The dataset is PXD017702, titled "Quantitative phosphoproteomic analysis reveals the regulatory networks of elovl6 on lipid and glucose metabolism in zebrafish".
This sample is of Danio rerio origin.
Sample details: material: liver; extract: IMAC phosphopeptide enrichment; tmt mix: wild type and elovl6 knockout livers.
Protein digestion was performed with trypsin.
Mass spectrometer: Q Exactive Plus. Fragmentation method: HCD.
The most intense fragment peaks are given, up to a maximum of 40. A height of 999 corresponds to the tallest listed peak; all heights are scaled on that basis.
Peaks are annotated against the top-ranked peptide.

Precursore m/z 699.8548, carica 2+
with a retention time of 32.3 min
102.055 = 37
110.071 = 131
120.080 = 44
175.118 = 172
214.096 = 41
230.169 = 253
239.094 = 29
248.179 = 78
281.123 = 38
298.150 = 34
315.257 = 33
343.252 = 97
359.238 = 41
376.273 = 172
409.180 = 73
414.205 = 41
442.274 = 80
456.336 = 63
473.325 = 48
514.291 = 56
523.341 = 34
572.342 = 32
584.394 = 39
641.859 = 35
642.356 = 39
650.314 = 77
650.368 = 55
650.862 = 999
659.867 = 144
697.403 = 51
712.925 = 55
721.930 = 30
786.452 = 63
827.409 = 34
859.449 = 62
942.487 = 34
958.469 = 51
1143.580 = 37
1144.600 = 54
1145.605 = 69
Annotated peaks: y1 +R at 175.12, y3 +LA at 359.24, b1 +[TMT6plex]-L at 343.25, b2 +I at 456.34, b3 +Q at 584.39, b5 +C[Carbamidomethyl]D at 859.45, y4-98 at 442.27, y8-98 at 958.47, b6-98 at 942.49, a1 at 315.26, p-98^2 at 650.86, cleaved tag at 230.17
Assignment: [TMT6plex]-LIQC[Carbamidomethyl]DT[Phospho]LAR
Certainty: secure, 99%
Formula: C53[13C]4H101N15[15N]O20PS
Calculated mass: 1397.6941 Da
Error: +0.7 ppm
Bonds covered: 6 of 8
Organism: Danio rerio
Precursor neutral mass: 1397.695 Da
Stretches of unproven order: C4-D5, L7-A8